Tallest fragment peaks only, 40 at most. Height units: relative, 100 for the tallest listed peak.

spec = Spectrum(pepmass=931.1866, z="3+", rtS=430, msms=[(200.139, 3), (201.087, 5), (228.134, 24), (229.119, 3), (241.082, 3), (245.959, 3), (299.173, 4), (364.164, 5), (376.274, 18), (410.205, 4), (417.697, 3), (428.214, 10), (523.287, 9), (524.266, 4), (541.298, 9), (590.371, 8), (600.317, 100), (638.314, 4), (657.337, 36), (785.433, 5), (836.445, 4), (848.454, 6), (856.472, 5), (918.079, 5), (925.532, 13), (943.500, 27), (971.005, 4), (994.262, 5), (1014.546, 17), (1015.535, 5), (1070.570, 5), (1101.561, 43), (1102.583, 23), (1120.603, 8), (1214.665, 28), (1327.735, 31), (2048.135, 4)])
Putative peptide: EALNIAQNLGLDLVLISASAKPPVC(cam)K(cam) - less likely, 25% / EALNIAQNLGLDLVLISASAK(cam)PPVC(cam)K - less likely, 10%
Positional isomers that this scan does not fully resolve.
Neutral mass: 2790.538 Da
Interpreted peaks (first sequence):
- y2, 364.164
- y5, 657.337
- y6, 785.433
- y7, 856.472
- y8, 943.500
- y9, 1014.546
- y10, 1101.561
- y11, 1214.665
- y12, 1327.735
- b2, 201.087
- b4, 428.214
- b5, 541.298
- b4-H2O, 410.205
- b5-H2O, 523.287
- b5-NH3, 524.266
- b11-NH3, 1120.603
- int(AK), 200.139
- int(LN), 228.134
- int(LD), 229.119
- int(ALN), 299.173

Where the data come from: Conditions of this sample: organism: Helicobacter pylori. Proteins were proteolysed with trypsin.